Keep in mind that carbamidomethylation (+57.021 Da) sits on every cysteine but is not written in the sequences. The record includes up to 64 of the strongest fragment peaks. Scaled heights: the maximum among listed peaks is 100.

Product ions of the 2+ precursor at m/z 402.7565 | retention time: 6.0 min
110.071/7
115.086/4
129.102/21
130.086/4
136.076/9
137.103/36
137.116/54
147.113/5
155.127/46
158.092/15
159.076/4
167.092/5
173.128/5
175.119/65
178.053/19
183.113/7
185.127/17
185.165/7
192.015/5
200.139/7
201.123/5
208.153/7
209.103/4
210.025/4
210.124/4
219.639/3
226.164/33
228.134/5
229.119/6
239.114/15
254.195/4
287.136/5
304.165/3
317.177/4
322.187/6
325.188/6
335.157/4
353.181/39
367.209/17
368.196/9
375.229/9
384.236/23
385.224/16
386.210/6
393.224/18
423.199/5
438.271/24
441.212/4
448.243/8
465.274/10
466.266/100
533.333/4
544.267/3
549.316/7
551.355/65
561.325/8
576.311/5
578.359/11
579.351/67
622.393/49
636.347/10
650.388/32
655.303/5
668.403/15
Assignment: R(+10)GEIIAK(+8) (prob. 0.95)
Mass error: +0.1 ppm; Share of listed intensity explained: 51%; Bonds covered: 4 of 6; Organism: Homo sapiens; Precursor neutral mass: 803.498 Da; Residues the ladder does not order: R1-E3
Ion assignments: {"y1-H2O": 137.116, "y1": 155.127, "y2-H2O": 208.153, "y2": 226.164, "a3": 325.188, "b3": 353.181, "a4": 438.271, "b4": 466.266, "a5": 551.355, "b5": 579.351, "a6": 622.393, "b6": 650.388}

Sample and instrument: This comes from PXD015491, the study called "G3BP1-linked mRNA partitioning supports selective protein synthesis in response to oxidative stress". The specimen is from Homo sapiens. The sample: strain: PC-3; material: cells; extract: streptavidin pull-down of APEX-biotinylated proteins; silac mix: light empty-vector APEX control and heavy APEX-G3BP1. Protein cleavage by trypsin. Run on Orbitrap Fusion Lumos, fragmented with HCD.